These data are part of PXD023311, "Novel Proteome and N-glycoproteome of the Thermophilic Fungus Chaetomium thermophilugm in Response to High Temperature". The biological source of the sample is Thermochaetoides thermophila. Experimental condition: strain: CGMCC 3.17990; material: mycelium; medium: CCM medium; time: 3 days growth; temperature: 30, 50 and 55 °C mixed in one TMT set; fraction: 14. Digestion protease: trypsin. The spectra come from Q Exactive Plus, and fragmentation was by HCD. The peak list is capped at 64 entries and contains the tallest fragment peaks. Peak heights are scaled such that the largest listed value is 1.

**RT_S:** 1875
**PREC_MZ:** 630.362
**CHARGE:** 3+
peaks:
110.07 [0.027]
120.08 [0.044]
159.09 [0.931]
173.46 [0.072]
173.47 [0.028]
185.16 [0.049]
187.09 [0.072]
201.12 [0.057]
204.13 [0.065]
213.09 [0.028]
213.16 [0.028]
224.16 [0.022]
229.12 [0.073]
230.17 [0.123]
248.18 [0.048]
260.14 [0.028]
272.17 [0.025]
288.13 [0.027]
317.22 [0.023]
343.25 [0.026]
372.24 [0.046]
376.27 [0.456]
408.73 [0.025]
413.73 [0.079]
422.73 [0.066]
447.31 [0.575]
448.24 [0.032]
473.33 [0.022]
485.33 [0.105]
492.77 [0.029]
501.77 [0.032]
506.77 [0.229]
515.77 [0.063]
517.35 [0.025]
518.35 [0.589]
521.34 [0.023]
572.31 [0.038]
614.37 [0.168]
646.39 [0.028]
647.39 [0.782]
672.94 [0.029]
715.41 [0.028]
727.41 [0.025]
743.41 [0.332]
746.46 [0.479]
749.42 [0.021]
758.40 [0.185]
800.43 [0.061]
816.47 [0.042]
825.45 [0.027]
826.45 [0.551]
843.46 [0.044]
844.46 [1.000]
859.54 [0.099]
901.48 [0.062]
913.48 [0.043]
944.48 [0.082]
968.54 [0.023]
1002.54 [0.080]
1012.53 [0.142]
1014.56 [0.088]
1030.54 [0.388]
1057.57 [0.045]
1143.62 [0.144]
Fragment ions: 376.27 = y1 +K[+229.1629]; 447.31 = y2 +A; 224.16 = y2(2+); 518.35 = y3 +A; 647.39 = y4 +E; 746.46 = y5 +V; 859.54 = y6 +L; 372.24 = b2 +[+229.1629]-AA; 485.33 = b3 +I; 614.37 = b4 +E; 743.41 = b5 +E; 844.46 = b6 +T; 1030.54 = b7 +W; 1143.62 = b8 +L; 826.45 = b6-18; 1012.53 = b7-18; 715.41 = a5; 816.47 = a6; 1002.54 = a7; 185.16 = internal-LV-28; 201.12 = internal-VE-28; 213.16 = internal-LV; 229.12 = internal-VE; 260.14 = internal-TW-28; 288.13 = internal-TW; 159.09 = immonium W; 230.17 = tag ion
Candidate peptides:
* [+229.1629]-AAIEETWLVEAAK[+229.1629] - 99%
Elemental formula: C81[13C]8H143N17[15N]2O25
Cleavages seen: 11 of 12
Precursor neutral mass: 1888.064 Da